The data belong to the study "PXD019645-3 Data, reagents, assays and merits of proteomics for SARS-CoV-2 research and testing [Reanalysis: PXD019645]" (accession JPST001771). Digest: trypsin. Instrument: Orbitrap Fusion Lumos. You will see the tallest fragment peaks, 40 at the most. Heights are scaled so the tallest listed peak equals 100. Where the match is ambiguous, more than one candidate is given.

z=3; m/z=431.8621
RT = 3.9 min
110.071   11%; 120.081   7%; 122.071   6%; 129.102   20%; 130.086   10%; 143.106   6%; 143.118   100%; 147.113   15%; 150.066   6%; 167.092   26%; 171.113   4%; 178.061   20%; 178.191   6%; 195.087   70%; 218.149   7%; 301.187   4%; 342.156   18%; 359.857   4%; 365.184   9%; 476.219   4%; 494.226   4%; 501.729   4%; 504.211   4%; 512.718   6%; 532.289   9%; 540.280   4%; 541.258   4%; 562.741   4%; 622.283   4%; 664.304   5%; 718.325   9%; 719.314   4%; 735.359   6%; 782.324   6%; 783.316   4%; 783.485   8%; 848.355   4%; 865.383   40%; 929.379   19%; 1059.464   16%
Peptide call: GIGHFC(cam)QEM(ox)AK (very strong)
Modifications: carbamidomethylation on C6 and oxidation on M9
Formula: C54H84N16O17S2
Calculated mass: 1292.5642 Da
Precursor error: +0.2 ppm
Cleavages seen: 7 of 10
Order not shown by the fragments: G1-I2, G3-F5
Interpreted peaks: y1 = 147.113 | y2 = 218.149 | y3 = 365.184 | y4 = 494.226 | y5 = 622.283 | y6 = 782.324 | b2 = 171.113 | b8 = 929.379 | y1-H2O = 129.102 | y1-NH3 = 130.086 | y3-CH4SO = 301.187 | y4-H2O = 476.219 | y7-CH4SO = 865.383 | y9-CH4SO = 1059.464 | b7-NH3 = 783.316 | a2 = 143.118 | int GHF = 342.156 | imm H = 110.071 | imm F = 120.081